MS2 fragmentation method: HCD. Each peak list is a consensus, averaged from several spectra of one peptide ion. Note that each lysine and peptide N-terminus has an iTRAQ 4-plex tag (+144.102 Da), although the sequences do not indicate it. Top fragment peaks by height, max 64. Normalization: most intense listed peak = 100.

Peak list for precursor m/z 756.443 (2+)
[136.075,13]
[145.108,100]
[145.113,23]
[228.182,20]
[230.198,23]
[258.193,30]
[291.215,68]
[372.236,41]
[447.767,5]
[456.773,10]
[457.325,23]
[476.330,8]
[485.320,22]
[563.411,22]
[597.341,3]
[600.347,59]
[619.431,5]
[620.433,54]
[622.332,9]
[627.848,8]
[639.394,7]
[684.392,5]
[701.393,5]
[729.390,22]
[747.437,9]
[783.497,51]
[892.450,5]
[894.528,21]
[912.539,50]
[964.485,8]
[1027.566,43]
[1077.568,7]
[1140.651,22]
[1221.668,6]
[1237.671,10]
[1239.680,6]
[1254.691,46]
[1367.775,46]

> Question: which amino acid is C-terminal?
Lysine (K).

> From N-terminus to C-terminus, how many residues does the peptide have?
Number of residues: 9.

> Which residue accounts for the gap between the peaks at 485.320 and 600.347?
Observed 115.027, residue mass 115.027, matched to aspartate (D).

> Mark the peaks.
291.215 (y1) | 563.411 (y2) | 620.433 (y3) | 783.497 (y4) | 912.539 (y5) | 456.773 (y5++) | 1027.566 (y6) | 1140.651 (y7) | 1254.691 (y8) | 627.848 (y8++) | 258.193 (b1) | 372.236 (b2) | 485.320 (b3) | 600.347 (b4) | 729.390 (b5) | 892.450 (b6) | 1221.668 (b8) | 894.528 (y5-H2O) | 447.767 (y5-H2O++) | 1237.671 (y8-NH3) | 230.198 (a1) | 457.325 (a3) | 701.393 (a5) | 747.437 (parent-H2O++) | 622.332 (int(EYGK)) | 136.075 (immonium Y) | 145.108 (tag ion)

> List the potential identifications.
INLDEYGKK
Certainty: near certain
Other possibilities: none